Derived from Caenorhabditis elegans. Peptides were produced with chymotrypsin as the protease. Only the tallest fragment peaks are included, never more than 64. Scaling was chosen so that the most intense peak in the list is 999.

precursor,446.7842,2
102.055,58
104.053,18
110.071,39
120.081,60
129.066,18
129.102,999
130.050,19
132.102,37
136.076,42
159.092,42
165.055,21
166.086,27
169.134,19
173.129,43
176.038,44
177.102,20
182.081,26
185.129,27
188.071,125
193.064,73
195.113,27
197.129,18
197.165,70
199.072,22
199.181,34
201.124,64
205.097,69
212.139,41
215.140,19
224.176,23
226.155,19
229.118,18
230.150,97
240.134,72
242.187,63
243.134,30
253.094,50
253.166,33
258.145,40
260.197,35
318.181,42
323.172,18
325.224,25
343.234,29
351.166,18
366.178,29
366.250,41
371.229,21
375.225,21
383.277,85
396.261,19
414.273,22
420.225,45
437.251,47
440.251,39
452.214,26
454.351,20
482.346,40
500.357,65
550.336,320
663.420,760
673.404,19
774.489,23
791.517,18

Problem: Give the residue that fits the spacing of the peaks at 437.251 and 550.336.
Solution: Spacing 113.085 -> leucine or isoleucine (L/I), residue mass 113.084.

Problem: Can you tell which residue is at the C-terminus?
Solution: Y, that is, tyrosine.

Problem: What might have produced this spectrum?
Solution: TKIIRVY, probability 99%

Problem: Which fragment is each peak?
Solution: 663.420 y5, 550.336 y4, 230.150 b2, 383.277 IIR internal, 437.251 y3, 420.225 y3-NH3, 136.076 imm(Y), 212.139 b2-H2O, 482.346 IIRV internal, 343.234 b3, 182.081 y1, 325.224 b3-H2O, 774.489 y6-NH3, 396.261 y6²⁺, 791.517 y6